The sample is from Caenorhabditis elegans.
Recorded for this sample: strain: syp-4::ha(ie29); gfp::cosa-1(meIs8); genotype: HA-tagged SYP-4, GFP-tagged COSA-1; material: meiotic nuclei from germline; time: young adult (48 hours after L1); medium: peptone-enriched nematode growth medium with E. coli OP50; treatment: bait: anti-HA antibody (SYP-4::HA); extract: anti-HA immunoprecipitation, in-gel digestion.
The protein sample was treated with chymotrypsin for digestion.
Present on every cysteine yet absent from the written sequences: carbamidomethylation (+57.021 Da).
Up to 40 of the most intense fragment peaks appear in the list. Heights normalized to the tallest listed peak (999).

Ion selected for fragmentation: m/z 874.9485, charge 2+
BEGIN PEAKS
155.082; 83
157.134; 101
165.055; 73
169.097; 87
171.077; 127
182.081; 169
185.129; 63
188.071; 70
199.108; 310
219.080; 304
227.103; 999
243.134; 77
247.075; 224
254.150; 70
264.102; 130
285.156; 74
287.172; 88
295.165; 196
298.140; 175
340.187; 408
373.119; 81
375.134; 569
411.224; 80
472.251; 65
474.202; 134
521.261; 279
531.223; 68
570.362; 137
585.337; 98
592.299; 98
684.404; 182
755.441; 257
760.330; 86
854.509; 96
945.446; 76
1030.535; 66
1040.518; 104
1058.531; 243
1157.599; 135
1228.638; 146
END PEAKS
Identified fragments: y1 +Y (182.08) | y2 +L (295.17) | y4 +PE (521.26) | y5 +A (592.30) | b2 +DM (247.08) | b3 +Q (375.13) | b4 +V (474.20) | b5 +G (531.22) | b7 +QT (760.33) | b9 +GK (945.45) | b10 +I (1058.53) | b11 +V (1157.60) | b12 +A (1228.64) | b10-H2O (1040.52) | a2 (219.08) | a10 (1030.54) | internal AP (169.10) | internal PE-CO (199.11) | internal PE (227.10) | internal EL (243.13) | internal QVG (285.16) | internal TGK (287.17) | internal APE (298.14) | internal PEL (340.19) | internal APEL (411.22)
Potential peptides:
1. DMQVGQTGKIVAPELY, secure, 99%
Molecular formula: C77H125N19O25S
Calculated monoisotopic mass: 1747.8815 Da
Precursor error: +0.6 ppm
Cleavages seen: 11 of 15
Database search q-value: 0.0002
Protein match: Probable electron transfer flavoprotein subunit alpha, mitochondrial (F27D4.1, Q93615)
Residues: 261-276
Taxon: Caenorhabditis elegans
Observed mass: 1747.882 Da
Cleavage: one end was not made by the enzyme
Residues whose order the peaks leave open: D1-M2, Q6-T7, G8-K9, P13-E14